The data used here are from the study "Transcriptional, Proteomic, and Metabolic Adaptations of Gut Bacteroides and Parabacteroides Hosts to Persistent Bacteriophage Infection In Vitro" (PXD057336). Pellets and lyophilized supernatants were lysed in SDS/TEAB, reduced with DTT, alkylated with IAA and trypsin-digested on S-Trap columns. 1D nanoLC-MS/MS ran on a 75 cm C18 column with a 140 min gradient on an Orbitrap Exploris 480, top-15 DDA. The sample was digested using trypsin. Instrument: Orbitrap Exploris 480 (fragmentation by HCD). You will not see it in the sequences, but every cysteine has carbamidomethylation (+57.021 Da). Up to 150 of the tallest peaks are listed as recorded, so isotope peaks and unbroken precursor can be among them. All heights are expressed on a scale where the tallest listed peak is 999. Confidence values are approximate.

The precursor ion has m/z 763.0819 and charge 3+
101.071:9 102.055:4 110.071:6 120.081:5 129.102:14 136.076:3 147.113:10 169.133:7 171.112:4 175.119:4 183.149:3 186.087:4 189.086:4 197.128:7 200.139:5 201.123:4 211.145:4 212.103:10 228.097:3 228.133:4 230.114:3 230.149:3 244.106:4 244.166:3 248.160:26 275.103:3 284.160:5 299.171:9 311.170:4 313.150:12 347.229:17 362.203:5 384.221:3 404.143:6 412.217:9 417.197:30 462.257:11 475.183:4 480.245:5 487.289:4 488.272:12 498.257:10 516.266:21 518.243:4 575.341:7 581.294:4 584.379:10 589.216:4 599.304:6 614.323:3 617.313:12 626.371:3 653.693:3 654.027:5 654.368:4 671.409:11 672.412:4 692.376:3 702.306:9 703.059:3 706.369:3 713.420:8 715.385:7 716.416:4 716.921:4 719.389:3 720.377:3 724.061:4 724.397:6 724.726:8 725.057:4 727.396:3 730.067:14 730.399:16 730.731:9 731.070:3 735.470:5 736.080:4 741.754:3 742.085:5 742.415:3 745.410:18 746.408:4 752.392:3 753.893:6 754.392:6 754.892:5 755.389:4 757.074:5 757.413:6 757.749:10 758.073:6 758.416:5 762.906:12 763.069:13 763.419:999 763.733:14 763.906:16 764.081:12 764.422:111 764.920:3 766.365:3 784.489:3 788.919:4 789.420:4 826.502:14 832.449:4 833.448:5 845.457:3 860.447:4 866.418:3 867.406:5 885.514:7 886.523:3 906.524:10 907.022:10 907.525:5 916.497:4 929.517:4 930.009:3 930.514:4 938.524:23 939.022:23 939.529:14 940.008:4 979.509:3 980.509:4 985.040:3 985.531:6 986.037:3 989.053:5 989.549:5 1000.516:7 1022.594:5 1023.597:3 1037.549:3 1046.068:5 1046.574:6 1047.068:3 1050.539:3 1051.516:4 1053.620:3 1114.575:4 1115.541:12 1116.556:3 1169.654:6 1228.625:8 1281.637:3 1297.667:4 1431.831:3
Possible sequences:
* VPNTPLSM(+15.99)PLAQHTLPLVNTK | high, 90%
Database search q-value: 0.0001
Order not fixed by the main ion series: P5-L6, S7-M8, P9-Q12, H13-T14, P16-V18
Fragment ions:
147.113 → y1
248.160 → y2
362.203 → y3
671.409 → y6
784.489 → y7
1022.594 → y9
1431.831 → y13
716.416 → y13++
833.448 → y15++
938.524 → y17++
989.053 → y18++
1046.068 → y19++
730.067 → y20+++
197.128 → b2
311.170 → b3
412.217 → b4
752.392 → b14++
129.102 → y1-H2O
230.149 → y2-H2O
906.524 → y17-CH4SO++
929.517 → y17-H2O++
1037.549 → y19-NH3++
169.133 → a2
384.221 → a4
741.754 → p-CH4SO+++
757.074 → p-H2O+++
313.150 → PNT internal
101.071 → Imm-Q
110.071 → Imm-H
672.412 → y6 isotope
716.921 → y13++ isotope
730.399 → y20+++ isotope
730.731 → y20+++ 2nd isotope
731.070 → y20+++ 3rd isotope
742.085 → p-CH4SO+++ isotope
742.415 → p-CH4SO+++ 2nd isotope
757.413 → p-H2O+++ isotope
757.749 → p-H2O+++ 2nd isotope
907.022 → y17-CH4SO++ isotope
907.525 → y17-CH4SO++ 2nd isotope
939.022 → y17++ isotope
939.529 → y17++ 2nd isotope
989.549 → y18++ isotope
1023.597 → y9 isotope
1046.574 → y19++ isotope
1047.068 → y19++ 2nd isotope